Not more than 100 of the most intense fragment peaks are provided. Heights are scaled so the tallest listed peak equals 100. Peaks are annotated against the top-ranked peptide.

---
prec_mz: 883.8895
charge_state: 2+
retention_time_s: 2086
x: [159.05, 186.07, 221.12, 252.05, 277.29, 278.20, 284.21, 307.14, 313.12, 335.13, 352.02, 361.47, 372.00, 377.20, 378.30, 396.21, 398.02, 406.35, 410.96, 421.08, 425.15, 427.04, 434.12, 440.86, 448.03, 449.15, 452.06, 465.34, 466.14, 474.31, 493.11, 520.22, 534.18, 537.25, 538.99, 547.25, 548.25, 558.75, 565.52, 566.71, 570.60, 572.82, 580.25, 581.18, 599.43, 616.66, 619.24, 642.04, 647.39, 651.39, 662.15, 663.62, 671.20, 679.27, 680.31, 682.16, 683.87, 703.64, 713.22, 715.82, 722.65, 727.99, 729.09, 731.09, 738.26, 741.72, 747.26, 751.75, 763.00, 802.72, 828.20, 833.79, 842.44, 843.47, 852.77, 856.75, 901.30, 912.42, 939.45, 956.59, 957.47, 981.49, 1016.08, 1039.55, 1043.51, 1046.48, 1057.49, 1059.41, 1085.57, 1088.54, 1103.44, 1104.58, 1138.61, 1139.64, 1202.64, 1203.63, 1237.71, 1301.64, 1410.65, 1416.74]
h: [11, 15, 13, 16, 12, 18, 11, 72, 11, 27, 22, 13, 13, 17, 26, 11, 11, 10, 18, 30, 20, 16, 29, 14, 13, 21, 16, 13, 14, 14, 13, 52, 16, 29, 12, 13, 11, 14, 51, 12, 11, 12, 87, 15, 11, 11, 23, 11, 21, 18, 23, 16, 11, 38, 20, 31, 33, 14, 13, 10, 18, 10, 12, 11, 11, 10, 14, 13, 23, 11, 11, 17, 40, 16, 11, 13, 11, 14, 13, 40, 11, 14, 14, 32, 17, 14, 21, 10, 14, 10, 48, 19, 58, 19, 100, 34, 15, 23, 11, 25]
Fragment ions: y2-18 (186.07), b3 (352.02), y4 (378.30), b4-17 (449.15), b4 (466.14), y5 (493.11), a5 (537.25), b5-18 (547.25), b5 (565.52), b5 M+1 (566.71), y6 (580.25), y6 M+1 (581.18), b6-17 (647.39), y12(2+) (651.39), y7 (679.27), y7 M+1 (680.31), y8 (842.44), y8 M+1 (843.47), y9-17 (939.45), y9 (956.59), y9 M+1 (957.47), b9 (1088.54), y10 (1103.44), y10 M+1 (1104.58), y11 (1202.64), y11 M+1 (1203.63), y12 (1301.64)
Rank 1: MGYNVVM[+15.9949]NYVSDSSGK
Est. probability: 99%
PTMs: oxidation on M7 | Chemical formula: C74H115N19O27S2 | Mass error: -0.4 ppm | Source protein: Short-chain dehydrogenase/reductase SDR (Ccel_0911, B8I8P9) | Taxon: Ruminiclostridium cellulolyticum | Neutral mass: 1765.764 Da

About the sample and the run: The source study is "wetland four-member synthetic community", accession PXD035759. Experimental condition: organism: Ruminiclostridium cellulolyticum + Desulfovibrio vulgaris + Methanospirillum hungatei + Methanosaeta concilii; strain: H10 + Hildenborough + JF-1 + GP6; material: cells (quad-culture cell pellet); medium: modified VM medium with 10 g/L cellulose. Proteolysis: trypsin. Fragmentation by HCD; spectra measured on LTQ Orbitrap Elite. MS2 resolution: low (0.5 m/z tolerance).